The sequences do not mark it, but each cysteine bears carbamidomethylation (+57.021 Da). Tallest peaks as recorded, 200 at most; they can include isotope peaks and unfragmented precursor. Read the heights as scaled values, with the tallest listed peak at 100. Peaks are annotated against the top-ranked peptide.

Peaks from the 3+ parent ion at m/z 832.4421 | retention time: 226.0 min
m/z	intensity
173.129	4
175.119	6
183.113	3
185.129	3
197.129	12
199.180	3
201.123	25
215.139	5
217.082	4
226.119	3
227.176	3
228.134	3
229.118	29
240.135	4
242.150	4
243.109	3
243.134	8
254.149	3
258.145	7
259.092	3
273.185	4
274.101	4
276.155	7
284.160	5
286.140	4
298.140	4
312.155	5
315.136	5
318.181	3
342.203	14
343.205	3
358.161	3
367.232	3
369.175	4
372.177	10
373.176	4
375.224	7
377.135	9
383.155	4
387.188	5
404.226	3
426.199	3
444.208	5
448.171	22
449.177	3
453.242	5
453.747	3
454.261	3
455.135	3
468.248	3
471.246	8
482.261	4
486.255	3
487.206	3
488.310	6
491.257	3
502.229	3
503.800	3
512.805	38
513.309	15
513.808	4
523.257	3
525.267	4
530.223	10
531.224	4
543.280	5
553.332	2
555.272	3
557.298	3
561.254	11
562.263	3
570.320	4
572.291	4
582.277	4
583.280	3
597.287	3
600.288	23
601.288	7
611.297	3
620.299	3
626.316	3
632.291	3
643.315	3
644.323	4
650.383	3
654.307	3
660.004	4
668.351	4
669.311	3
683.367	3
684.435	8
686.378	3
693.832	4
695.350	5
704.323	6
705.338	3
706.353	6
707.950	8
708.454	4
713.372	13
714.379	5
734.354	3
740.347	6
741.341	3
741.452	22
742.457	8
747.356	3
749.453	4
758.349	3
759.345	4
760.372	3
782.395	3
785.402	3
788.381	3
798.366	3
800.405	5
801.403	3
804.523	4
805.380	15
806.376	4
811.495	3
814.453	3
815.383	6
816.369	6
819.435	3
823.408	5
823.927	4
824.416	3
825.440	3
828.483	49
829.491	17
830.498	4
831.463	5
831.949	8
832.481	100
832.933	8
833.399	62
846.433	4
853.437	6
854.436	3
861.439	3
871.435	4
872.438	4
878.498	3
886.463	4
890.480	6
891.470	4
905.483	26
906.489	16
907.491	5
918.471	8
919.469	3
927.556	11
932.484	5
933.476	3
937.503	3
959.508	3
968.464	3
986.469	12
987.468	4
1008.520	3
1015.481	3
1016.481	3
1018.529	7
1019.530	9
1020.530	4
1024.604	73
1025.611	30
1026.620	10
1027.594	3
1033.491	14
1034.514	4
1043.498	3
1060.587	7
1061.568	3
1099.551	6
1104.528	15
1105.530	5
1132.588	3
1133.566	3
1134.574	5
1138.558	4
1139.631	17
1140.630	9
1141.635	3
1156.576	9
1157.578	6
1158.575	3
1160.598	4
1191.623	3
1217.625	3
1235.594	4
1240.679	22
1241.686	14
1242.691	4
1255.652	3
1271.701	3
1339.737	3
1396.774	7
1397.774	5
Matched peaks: internal PV = 197.13, internal LL-CO = 199.18, a2 = 201.12, internal TD = 217.08, internal LL = 227.18, b2 = 229.12, internal LE = 243.13, internal GPV = 254.15, y2-H2O = 258.15, internal EE = 259.09, internal SAD = 274.10, y2 = 276.16, internal PVS = 284.16, internal DLG = 286.14, internal DPV = 312.16, b3 = 342.20, b3 iso1 = 343.21, internal GPVL = 367.23, internal LEE = 372.18, y3 = 375.22, internal ISAD = 387.19, b4 = 471.25, y4 = 488.31, y10-H2O++ = 503.80, y10++ = 512.81, y10++ iso1 = 513.31, y10++ iso2 = 513.81, y11++ = 570.32, a5 = 572.29, b5-H2O = 582.28, b5-H2O iso1 = 583.28, b5 = 600.29, b5 iso1 = 601.29, y6 = 684.44, b6 = 713.37, b6 iso1 = 714.38, y7 = 741.45, y7 iso1 = 742.46, b7-H2O = 782.40, b7 = 800.41, b7 iso1 = 801.40, y8 = 828.48, y8 iso1 = 829.49, y8 iso2 = 830.50, b8-H2O = 853.44, b8-H2O iso1 = 854.44, b8 = 871.44, b8 iso1 = 872.44, y9 = 927.56, b9-H2O = 968.46, b9 = 986.47, b9 iso1 = 987.47, y10 = 1024.60, y10 iso1 = 1025.61, y10 iso2 = 1026.62, b10 = 1099.55, b11-H2O = 1138.56, y11 = 1139.63, y11 iso1 = 1140.63, y11 iso2 = 1141.64, b11 = 1156.58, b11 iso1 = 1157.58, b11 iso2 = 1158.58, y12 = 1240.68, y12 iso1 = 1241.69, y12 iso2 = 1242.69, b12 = 1255.65, y13 = 1339.74, y14 = 1396.77, y14 iso1 = 1397.77
Peptide: DLLEEISADLGVTDPVSGPVLVEK - 99%
Molecular formula: C110H183N25O40
Theoretical neutral mass: 2494.3054 Da
Error: -0.4 ppm
Intensity explained: 48%
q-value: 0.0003
Precursor neutral mass: 2494.304 Da
Order not shown by the fragments: D1-L2, P19-V20, E23-K24
Looks chimeric with: LTPEVDAPLALLQSIAQLESTQR, 3+, precursor 831.79. Ions: y1 = 175.12, b2 = 215.14, y3 = 404.23, y4 = 491.26, y5 = 620.30, y7 = 861.44, y8 = 932.48

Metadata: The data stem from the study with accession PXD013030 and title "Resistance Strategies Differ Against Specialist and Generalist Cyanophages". Sample conditions: organism: Synechococcus; treatment: cyanophage infection. The proteins underwent trypsin digestion. Acquired on Q Exactive with HCD.